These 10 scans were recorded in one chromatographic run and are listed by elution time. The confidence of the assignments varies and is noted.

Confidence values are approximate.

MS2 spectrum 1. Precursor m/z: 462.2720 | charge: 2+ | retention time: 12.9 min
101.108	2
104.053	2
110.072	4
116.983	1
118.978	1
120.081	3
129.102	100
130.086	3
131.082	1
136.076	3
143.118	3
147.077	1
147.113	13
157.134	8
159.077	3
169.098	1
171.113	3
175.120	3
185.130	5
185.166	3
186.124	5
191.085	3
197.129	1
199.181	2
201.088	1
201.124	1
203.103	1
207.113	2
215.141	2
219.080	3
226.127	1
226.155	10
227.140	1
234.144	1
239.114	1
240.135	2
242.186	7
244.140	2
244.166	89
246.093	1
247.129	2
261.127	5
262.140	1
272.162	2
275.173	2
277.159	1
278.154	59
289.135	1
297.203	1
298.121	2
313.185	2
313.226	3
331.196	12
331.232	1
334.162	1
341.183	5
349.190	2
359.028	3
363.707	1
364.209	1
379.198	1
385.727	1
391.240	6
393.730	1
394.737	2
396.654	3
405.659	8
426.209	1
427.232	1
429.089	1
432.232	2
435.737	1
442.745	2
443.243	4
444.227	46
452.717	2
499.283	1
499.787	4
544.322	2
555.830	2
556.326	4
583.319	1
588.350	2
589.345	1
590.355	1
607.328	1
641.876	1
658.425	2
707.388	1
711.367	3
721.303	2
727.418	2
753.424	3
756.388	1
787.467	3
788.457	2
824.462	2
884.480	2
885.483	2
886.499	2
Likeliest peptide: no reliable match

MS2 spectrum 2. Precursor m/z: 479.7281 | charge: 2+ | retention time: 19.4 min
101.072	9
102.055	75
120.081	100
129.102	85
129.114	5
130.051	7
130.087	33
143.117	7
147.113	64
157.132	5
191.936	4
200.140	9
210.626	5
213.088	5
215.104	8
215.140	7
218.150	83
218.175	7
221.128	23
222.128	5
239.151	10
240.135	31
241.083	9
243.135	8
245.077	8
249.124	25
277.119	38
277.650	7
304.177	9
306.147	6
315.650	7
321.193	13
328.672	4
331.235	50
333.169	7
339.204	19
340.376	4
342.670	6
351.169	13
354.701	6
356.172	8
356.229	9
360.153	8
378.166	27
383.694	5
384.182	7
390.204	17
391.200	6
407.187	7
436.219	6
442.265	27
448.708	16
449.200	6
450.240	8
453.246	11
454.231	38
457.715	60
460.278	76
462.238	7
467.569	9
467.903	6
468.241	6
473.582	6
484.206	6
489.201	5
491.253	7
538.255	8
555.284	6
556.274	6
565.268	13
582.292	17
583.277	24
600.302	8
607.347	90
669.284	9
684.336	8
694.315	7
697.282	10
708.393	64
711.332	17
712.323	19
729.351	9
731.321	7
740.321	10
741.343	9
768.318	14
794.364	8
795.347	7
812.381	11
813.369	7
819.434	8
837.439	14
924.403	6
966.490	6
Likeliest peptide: not identified
Seems to contain ions of: QKVDEETFEIAK (3+, m/z 479.58): y(1)+ = 147.113 | y(2)+ = 218.150 | y(3)+ = 331.235 | b(3)+ = 356.229 | y(4)+ = 460.278 | b(5)+ = 600.302 | y(5)+ = 607.347 | y(6)+ = 708.393 | y(7)+ = 837.439

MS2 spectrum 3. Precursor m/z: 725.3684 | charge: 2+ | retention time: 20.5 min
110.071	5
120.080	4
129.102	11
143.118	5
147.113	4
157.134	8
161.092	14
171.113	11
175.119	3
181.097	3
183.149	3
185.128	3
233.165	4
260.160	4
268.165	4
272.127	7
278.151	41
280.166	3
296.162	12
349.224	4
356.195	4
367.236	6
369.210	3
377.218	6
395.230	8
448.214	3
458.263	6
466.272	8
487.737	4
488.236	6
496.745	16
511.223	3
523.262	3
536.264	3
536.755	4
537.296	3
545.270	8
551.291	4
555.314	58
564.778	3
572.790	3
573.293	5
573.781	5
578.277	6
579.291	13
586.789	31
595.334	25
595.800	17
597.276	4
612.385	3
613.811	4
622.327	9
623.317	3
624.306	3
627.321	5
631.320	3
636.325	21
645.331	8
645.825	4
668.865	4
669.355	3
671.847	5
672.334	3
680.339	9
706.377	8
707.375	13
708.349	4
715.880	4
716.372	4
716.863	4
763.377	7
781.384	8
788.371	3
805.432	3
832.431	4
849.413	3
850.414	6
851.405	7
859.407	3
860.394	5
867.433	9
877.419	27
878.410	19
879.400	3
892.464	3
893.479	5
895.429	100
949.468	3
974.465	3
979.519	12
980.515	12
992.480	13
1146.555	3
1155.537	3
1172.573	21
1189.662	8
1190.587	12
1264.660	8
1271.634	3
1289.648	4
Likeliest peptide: unassigned

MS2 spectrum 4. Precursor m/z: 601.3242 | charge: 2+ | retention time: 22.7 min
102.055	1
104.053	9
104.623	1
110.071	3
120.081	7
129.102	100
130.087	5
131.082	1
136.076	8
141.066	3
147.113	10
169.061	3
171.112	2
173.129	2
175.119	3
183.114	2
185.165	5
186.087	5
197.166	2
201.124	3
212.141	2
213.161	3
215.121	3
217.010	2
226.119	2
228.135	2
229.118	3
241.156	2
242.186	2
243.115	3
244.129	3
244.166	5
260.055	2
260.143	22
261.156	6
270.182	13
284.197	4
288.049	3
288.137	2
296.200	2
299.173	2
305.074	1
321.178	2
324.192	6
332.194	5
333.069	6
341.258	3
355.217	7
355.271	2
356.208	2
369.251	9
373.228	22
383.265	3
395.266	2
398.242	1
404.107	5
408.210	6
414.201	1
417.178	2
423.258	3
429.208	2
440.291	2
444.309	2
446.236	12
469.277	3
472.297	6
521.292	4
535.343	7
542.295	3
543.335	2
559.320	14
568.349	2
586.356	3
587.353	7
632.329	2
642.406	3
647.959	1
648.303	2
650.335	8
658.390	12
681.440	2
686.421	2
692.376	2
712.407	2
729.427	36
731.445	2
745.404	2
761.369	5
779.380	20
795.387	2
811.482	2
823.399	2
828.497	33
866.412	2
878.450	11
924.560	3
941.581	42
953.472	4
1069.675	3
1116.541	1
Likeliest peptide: unknown
Seems to contain ions of: MKLVAVLNANK (2+, m/z 600.86): y(1)+ = 147.113 | b(2)+ = 260.143 | y(2)+ = 261.156 | y(3)+ = 332.194 | b(3)+ = 373.228 | y(4)+ = 446.236 | b(4)+ = 472.297 | b(5)+ = 543.335 | y(5)+ = 559.320 | y(6)+ = 658.390 | y(7)+ = 729.427 | y(8)+ = 828.497 | y(9)+ = 941.581 | y(10)+ = 1069.675

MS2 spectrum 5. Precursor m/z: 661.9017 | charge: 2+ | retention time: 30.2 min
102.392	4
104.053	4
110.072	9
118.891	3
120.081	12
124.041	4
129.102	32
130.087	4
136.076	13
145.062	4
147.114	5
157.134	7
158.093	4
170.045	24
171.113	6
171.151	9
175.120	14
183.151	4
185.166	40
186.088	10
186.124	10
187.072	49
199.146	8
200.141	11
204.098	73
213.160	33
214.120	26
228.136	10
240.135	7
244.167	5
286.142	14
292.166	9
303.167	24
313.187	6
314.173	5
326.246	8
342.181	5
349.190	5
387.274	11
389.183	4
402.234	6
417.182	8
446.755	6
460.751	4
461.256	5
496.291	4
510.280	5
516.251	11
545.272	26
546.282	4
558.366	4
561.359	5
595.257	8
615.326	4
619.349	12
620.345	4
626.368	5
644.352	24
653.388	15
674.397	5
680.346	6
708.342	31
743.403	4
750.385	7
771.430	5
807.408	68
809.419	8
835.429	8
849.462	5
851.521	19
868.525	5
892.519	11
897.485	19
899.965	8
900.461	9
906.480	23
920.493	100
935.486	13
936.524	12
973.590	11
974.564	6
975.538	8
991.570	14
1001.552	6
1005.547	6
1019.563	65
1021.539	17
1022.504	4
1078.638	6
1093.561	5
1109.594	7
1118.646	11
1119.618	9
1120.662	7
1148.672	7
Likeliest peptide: NLNIPLRDVLR (speculative)
Identified fragments: y(1)+ = 175.120 | y(3)+ = 387.274 | y(7)+ = 868.525 | b(2)+ = 228.136 | b(3)+ = 342.181 | b(8)+ = 936.524 | b(10)+ = 1148.672 | y(1)-NH3+ = 158.093 | y(7)-NH3+ = 851.521 | y(9)-NH3+ = 1078.638 | a(2)+ = 200.141 | precursor-NH3++ = 653.388

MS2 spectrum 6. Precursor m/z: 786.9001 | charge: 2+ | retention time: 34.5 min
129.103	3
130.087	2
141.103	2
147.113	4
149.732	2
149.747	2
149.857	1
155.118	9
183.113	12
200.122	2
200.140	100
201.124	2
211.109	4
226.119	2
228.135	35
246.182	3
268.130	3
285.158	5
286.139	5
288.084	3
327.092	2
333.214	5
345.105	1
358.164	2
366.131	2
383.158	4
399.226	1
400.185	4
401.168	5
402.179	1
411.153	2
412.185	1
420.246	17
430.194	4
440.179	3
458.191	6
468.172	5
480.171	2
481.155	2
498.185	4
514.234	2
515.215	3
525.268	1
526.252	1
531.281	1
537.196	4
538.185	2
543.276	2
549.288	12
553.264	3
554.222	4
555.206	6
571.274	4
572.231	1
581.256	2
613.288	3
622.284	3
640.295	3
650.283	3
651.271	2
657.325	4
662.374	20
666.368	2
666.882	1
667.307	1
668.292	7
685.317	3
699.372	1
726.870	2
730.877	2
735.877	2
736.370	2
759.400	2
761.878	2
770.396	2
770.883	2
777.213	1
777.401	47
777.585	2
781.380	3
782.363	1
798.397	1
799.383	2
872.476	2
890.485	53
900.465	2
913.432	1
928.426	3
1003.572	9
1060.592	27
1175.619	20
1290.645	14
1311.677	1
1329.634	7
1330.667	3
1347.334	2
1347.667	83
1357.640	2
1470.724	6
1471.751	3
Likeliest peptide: not identified

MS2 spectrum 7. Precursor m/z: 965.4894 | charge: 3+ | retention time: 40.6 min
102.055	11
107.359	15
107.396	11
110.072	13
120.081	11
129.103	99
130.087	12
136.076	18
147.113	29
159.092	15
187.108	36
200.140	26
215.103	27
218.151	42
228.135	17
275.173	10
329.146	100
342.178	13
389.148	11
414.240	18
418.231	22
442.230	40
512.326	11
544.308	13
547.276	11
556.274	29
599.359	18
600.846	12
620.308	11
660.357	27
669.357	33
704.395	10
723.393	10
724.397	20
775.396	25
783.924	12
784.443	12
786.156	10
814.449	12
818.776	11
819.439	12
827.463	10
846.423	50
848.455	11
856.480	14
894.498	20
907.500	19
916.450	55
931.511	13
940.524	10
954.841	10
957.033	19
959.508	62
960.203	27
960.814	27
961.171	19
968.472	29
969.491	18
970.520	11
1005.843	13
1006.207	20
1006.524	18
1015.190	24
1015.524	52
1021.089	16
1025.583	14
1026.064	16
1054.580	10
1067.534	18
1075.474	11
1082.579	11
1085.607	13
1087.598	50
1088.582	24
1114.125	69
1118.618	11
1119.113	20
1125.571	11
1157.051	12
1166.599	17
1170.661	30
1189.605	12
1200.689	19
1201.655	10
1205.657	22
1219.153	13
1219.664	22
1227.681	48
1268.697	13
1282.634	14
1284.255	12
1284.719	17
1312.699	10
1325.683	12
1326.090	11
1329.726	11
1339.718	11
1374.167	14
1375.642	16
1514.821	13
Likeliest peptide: no peptide assigned
Seems to contain ions of: DVNINIGEKVSVLNAEIKLADIEAEAK (3+, m/z 965.87): y(1)+ = 147.113 | b(2)+ = 215.103 | y(2)+ = 218.151 | b(3)+ = 329.146 | y(4)+ = 418.231 | b(4)+ = 442.230 | y(5)+ = 547.276 | b(5)+ = 556.274 | y(6)+ = 660.357 | b(6)+ = 669.357 | y(8)+ = 846.423 | y(9)+ = 959.508 | b(10)+ = 1082.579 | y(10)+ = 1087.598 | y(11)+ = 1200.689 | y(12)+ = 1329.726

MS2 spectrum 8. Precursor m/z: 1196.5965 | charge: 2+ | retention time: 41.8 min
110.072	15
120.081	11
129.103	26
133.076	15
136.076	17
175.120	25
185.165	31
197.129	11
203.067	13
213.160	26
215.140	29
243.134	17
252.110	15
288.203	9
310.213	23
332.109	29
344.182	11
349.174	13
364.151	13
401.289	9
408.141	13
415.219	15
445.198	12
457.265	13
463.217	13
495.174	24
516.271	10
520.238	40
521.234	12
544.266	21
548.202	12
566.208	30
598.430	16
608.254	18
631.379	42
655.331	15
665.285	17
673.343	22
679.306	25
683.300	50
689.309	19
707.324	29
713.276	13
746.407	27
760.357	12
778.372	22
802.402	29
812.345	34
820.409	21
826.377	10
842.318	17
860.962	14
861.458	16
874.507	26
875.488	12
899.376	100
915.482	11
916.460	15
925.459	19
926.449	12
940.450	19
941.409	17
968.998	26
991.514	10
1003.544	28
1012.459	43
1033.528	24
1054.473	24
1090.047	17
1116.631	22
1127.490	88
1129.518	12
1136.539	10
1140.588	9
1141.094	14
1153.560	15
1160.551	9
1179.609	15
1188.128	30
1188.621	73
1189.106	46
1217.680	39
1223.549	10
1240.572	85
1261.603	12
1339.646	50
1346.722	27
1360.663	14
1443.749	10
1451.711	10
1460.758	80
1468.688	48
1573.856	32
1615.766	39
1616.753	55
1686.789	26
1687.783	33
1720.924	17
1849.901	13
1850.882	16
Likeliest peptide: none found
Seems to contain ions of: LVSDEYAFEVIDISEYGNSDK (2+, m/z 1197.05): b(2)+ = 213.160 | y(3)+ = 349.174 | b(4)+ = 415.219 | y(4)+ = 463.217 | y(5)+ = 520.238 | y(6)+ = 683.300 | b(6)+ = 707.324 | y(7)+ = 812.345 | y(8)+ = 899.376 | y(9)+ = 1012.459 | b(9)+ = 1054.473 | y(10)+ = 1127.490 | y(11)+ = 1240.572 | y(12)+ = 1339.646 | y(13)+ = 1468.688 | y(15)+ = 1686.789

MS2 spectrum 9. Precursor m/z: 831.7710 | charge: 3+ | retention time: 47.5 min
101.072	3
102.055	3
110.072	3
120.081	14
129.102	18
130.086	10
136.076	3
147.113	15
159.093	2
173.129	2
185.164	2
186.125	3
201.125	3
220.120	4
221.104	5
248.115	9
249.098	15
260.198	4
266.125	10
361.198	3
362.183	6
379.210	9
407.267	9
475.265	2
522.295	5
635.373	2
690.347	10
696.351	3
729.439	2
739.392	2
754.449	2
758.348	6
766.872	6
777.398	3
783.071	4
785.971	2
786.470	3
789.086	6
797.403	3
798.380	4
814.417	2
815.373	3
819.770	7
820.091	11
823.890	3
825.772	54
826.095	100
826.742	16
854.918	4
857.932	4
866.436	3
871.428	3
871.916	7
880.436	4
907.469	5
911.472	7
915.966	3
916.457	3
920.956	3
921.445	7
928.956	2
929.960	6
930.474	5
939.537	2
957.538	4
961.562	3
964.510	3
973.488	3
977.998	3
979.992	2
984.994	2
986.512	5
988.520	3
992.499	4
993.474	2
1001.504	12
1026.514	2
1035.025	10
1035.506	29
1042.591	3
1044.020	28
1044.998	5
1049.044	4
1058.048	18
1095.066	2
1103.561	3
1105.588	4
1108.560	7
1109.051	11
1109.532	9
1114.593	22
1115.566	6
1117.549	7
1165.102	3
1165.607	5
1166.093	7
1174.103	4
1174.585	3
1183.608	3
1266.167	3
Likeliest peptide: unassigned

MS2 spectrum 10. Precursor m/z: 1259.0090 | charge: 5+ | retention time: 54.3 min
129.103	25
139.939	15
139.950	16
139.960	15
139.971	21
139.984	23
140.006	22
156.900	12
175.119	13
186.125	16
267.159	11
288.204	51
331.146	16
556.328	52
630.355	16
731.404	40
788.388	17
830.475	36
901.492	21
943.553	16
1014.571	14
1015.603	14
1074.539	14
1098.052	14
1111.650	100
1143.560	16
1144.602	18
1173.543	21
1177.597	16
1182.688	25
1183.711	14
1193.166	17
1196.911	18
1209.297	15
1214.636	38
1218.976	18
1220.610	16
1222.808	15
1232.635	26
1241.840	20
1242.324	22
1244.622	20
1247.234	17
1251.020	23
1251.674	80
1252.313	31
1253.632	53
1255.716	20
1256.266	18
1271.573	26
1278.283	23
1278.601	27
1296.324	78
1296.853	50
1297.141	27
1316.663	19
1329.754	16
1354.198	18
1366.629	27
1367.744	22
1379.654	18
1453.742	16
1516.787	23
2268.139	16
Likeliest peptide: not identified

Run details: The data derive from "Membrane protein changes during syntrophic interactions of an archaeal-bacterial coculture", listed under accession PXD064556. The study's record names Nitratidesulfovibrio vulgaris str. Hildenborough and Methanococcus maripaludis S2. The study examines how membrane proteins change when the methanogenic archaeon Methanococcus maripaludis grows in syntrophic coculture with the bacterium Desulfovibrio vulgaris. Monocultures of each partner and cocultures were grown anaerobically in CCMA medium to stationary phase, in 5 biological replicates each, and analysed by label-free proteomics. Recorded for this sample: treatment: monoculture; material: whole cells; medium: CCMA medium, anaerobic, 37 °C; time: stationary phase. The digesting enzyme was trypsin. Fragment spectra were generated by HCD and measured on Orbitrap Exploris 480.